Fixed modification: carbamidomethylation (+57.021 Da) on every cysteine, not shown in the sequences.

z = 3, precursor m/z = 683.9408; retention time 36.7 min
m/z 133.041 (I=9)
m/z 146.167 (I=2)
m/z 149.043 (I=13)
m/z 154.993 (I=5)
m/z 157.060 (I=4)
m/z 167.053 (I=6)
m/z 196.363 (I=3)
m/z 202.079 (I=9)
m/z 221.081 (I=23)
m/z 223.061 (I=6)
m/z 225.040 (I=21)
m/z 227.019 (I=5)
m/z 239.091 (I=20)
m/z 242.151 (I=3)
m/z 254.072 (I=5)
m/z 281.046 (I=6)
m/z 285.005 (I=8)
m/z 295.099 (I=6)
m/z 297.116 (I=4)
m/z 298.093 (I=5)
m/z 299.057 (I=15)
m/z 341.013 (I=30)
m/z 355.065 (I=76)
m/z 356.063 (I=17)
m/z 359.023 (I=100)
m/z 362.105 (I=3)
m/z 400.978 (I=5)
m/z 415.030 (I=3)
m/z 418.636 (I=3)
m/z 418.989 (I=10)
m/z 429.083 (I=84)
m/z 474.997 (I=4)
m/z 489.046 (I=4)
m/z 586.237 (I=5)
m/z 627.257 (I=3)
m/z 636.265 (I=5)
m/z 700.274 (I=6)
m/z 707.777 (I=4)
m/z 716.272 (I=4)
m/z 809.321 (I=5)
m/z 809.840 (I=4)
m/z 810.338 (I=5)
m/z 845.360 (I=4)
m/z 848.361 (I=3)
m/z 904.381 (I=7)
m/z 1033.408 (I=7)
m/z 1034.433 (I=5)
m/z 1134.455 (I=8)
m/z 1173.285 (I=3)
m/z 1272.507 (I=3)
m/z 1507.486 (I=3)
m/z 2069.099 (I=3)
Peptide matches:
1) SNCASVCHTEGFNGGHCR, probability 0.90
Modified residues: only the fixed ones | Chemical formula: C79H120N30O29S3 | Theoretical neutral mass: 2048.8000 Da | Cleavages seen: 8 of 17 | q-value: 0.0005 | Observed mass: 2048.801 Da
Explained peaks:
- 133.041: Imm-C(cam)
- 202.079: b(2)
- 362.105: b(3)
- 586.237: y(5)
- 627.257: y(11)-18^2+
- 636.265: y(11)^2+
- 716.272: y(12)^2+
- 809.321: y(14)^2+
- 1033.408: y(9)
- 1134.455: y(10)

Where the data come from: The sample: organism: Nicotiana benthamiana. Digestion enzyme: trypsin. Fragment spectra were generated by HCD and measured on Orbitrap Exploris 480.